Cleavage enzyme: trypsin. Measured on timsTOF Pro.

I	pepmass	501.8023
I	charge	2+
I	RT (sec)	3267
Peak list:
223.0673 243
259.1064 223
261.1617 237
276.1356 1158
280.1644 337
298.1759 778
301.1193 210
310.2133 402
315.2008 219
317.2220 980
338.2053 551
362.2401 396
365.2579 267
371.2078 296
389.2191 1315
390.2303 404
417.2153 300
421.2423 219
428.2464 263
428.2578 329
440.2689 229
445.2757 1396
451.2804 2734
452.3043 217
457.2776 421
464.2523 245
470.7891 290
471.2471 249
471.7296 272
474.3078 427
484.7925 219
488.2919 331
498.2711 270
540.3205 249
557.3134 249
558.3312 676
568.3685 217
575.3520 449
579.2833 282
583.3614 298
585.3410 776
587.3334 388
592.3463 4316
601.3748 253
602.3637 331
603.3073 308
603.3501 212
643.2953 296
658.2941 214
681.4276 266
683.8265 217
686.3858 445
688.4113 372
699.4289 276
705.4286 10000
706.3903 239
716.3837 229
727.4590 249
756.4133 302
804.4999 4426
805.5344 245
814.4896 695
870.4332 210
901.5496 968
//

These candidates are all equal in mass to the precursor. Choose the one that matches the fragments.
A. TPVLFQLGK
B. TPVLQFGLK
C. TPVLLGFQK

Chosen: A (TPVLFQLGK). Count of matched b and y ions: 10 for A, 8 for B and 6 for C.

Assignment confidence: 99%
Annotated peaks: 261.1617 int(LF), 276.1356 int(FQ), 280.1644 b3-H2O, 298.1759 b3, 310.2133 int(PVL), 317.2220 y3, 389.2191 int(LFQ), 428.2464 y4-NH3, 445.2757 y4, 451.2804 y8++, 457.2776 int(PVLF), 540.3205 b5-H2O, 558.3312 b5, 585.3410 int(PVLFQ), 592.3463 y5, 686.3858 b6, 688.4113 y6-NH3, 705.4286 y6, 804.4999 y7, 901.5496 y8